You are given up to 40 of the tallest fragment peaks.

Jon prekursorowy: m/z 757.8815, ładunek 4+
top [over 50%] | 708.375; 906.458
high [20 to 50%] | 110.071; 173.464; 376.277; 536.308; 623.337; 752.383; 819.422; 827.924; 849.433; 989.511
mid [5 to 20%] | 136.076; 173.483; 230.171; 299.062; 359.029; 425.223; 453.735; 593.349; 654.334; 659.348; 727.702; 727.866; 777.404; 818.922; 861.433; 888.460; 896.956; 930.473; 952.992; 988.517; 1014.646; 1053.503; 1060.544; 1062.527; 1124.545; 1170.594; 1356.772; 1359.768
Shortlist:
- [+229.1629]-YSIDPTTYHFVTHLAM[+15.9949]GPESC[+57.0215]K[+229.1629] - 0.99
PTMs: a TMT 6/10/11-plex tag on the N-terminus, oxidation on M16, carbamidomethylation on C21 and a TMT 6/10/11-plex tag on K22; Monoisotopic mass: 3027.4876 Da; Explained intensity: 80%; Bonds covered: 15 of 21; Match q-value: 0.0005; Measured neutral mass: 3027.497 Da; Residues the ladder does not order: Y1-I3, P5-Y8, H13-L14
Annotated peaks: immonium H = 110.071 | immonium Y = 136.076 | tag ion = 230.171 | y1 = 376.277 | y5(2+) = 425.223 | y6(2+) = 453.735 | y2 = 536.308 | b3 = 593.349 | y3 = 623.337 | b9(2+) = 654.334 | b15(3+) = 659.348 | b4 = 708.375 | b10(2+) = 727.866 | y4 = 752.383 | b11(2+) = 777.404 | b12-H2O(2+) = 818.922 | b12-H2O(2+) M+1 = 819.422 | b12(2+) = 827.924 | y5 = 849.433 | y13(2+) = 861.433 | b6-H2O = 888.460 | y6 = 906.458 | b14(2+) = 952.992 | b15(2+) = 988.517 | b7-H2O = 989.511 | y7 = 1053.503 | y8 = 1124.545 | b8 = 1170.594

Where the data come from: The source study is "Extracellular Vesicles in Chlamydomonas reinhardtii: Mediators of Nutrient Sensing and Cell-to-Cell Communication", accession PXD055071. Sample source (organism): Chlamydomonas reinhardtii. Sample details: material: extracellular vesicles from culture medium. The proteins had been digested by trypsin. Mass spectrometer: Orbitrap Fusion. Fragmentation method: HCD.